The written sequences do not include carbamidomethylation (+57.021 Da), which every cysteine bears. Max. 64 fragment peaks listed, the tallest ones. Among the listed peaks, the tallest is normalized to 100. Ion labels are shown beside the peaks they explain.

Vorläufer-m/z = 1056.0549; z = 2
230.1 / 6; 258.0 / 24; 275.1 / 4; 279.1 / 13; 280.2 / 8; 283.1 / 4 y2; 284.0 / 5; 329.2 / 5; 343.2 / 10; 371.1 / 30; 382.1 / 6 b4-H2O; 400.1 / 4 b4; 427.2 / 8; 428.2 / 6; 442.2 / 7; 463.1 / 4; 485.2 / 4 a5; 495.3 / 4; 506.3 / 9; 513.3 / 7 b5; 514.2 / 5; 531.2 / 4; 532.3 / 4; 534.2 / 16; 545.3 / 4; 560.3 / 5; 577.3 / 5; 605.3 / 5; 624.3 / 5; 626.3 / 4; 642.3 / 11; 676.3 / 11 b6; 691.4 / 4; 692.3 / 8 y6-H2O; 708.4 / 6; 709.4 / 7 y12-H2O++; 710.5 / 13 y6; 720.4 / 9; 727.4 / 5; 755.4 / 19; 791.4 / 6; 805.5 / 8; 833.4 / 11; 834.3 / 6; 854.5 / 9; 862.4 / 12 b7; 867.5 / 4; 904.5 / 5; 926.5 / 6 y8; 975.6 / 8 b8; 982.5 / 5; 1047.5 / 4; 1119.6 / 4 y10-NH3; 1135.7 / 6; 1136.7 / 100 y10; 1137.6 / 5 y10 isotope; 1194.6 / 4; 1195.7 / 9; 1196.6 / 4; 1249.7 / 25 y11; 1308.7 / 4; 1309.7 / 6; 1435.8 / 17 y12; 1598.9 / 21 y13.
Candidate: AAPCIYWLPLTDSQIVQK(+8)
Confidence: 99%
Other contenders: none found
Mods: a heavy SILAC label on K18
Formula: C91[13C]6H151N21[15N]2O27S
Monoisotopic mass: 2110.1012 Da
Precursor mass error: -2.8 ppm
Intensity explained: 43%
Cleavages seen: 8 of 17
Protein's organism: Homo sapiens
Order not shown by the fragments: A1-C4, P9-L10, T11-D12, S13-V16, Q17-K18

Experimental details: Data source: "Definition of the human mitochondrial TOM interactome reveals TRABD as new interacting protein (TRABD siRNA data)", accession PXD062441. The specimen is from Homo sapiens. The sample: strain: HEK293 Flp-In T-REx; material: whole cell lysate; medium: SILAC DMEM high glucose with 10% dialyzed FBS; time: 72 h after siRNA transfection; silac mix: TRABD siRNA versus non-targeting siRNA. Cleaved with trypsin. Mass spectrometer: Orbitrap Ascend. Fragmentation method: HCD. Fragment masses are of low resolution, good to about 0.5 m/z.